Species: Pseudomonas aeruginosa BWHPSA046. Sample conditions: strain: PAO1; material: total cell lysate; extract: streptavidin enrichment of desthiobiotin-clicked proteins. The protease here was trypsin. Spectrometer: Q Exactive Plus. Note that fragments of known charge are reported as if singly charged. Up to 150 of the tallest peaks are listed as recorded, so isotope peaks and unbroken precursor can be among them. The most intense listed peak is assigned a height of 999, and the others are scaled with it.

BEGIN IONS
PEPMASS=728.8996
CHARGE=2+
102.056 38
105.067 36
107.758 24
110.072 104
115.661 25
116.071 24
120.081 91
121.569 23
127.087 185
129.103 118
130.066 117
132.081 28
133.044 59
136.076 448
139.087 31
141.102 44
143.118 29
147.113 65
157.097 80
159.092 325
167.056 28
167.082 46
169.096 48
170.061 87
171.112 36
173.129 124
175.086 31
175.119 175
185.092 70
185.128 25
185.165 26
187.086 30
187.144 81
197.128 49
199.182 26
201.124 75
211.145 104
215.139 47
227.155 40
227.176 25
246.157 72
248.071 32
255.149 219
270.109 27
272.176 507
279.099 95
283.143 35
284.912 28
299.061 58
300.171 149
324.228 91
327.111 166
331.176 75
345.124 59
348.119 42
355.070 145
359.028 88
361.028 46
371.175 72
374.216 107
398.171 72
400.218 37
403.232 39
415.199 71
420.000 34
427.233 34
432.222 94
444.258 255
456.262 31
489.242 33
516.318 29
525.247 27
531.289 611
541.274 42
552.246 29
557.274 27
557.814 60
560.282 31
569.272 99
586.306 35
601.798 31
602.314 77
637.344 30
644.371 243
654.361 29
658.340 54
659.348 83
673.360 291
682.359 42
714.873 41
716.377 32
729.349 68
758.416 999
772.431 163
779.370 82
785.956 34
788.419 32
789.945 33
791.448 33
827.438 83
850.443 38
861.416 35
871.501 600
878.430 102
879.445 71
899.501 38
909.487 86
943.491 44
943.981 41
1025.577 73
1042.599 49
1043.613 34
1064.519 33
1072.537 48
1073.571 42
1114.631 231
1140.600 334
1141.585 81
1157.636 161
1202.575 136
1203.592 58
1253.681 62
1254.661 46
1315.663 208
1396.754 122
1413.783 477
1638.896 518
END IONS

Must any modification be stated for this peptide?
Yep: carbamylation on K4.

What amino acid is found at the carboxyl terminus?
Arginine (R)

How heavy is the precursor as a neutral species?
From (m/z − 1.00728) × 2 we get 1455.785 Da.

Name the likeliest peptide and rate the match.
WLDK(carb)LNLSPTAR
Match probability: 90%

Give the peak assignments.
[(157.097, "int SP-CO"), (159.092, "Imm-W"), (167.082, "int SP-H2O"), (173.129, "int LS-CO"), (175.119, "y1"), (185.092, "int SP"), (201.124, "int LS"), (246.157, "y2"), (272.176, "a2"), (300.171, "b2"), (400.218, "int LDK(carb)"), (415.199, "b3"), (427.233, "y4-NH3"), (444.258, "y4"), (531.289, "y5"), (569.272, "b4-NH3"), (586.306, "b4"), (644.371, "y6"), (682.359, "b5-NH3"), (758.416, "y7"), (871.501, "y8"), (909.487, "b7-NH3"), (1025.577, "y9-NH3"), (1042.599, "y9"), (1140.600, "y10-NH3"), (1157.636, "y10"), (1253.681, "y11-NH3")]

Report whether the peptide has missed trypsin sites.
It has none.

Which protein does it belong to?
Tryptophan 2-monooxygenase (pao, A0A069Q9M9), residues 166 to 177; the same sequence is also encoded elsewhere (other genes: 7).

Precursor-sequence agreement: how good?
The expected m/z is 728.8990, making the error +0.8 ppm.